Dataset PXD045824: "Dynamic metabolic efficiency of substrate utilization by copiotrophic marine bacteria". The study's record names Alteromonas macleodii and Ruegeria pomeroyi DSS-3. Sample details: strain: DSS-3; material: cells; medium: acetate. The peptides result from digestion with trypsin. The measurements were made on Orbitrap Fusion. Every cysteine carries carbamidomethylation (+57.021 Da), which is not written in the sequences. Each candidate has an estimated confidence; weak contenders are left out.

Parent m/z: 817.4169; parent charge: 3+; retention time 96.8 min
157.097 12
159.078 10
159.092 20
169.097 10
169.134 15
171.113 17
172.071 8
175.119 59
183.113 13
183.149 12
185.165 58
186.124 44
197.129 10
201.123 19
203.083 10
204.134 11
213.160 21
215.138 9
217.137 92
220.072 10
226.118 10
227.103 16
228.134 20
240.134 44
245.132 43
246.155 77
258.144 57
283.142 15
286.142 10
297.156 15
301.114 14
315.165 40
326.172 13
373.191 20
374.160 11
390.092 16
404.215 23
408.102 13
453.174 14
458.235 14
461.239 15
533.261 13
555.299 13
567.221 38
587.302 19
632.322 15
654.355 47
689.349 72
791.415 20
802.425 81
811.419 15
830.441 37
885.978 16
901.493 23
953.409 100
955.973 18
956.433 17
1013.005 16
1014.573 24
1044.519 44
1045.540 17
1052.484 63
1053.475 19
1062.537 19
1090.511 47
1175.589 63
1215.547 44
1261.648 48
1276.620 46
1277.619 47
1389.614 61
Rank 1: DGHGAELPASVQLIEAAHPVPDAR
Probability correct: 90%
Lower-ranked matches: none close
PTMs: none | Explained intensity: 18% | Neutral mass: 2449.229 Da | Order not fixed by the main ion series: D1-E6, P8-I14, E15-A17, P19-V20
Fragment matches:
175.119	y1
246.155	y2
458.235	y4
567.221	b6
654.355	y6
791.415	y7
811.419	precursor-H2O^3
885.978	y17^2
1044.519	y10-H2O
1045.540	b21^2
1062.537	y10